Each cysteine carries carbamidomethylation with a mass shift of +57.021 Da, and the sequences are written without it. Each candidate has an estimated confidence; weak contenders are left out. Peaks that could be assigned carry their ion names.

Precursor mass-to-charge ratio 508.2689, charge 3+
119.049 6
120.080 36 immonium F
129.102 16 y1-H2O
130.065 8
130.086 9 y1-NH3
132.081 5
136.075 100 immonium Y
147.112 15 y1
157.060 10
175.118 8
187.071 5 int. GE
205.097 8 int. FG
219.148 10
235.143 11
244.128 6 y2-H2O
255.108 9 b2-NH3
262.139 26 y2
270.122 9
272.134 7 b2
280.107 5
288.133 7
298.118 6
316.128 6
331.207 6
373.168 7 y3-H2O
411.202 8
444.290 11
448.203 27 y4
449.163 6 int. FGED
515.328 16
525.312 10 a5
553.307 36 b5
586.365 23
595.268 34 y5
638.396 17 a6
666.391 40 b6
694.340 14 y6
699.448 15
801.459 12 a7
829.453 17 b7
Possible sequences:
1) DRPLALYVFGEDK, probability 99%
Chemical formula: C70H107N17O21
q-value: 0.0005
Order not shown by the fragments: D1-R2, P3-A5, G10-E11
Another precursor seems to contribute: EWLAALGVR [z=2] - 175.12 = y1; 316.13 = b2; 331.21 = y3; 444.29 = y4; 515.33 = y5; 586.37 = y6; 699.45 = y7

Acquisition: Enzymatic digestion was performed using trypsin. Peptides were fragmented with HCD and the spectra were recorded on Q Exactive.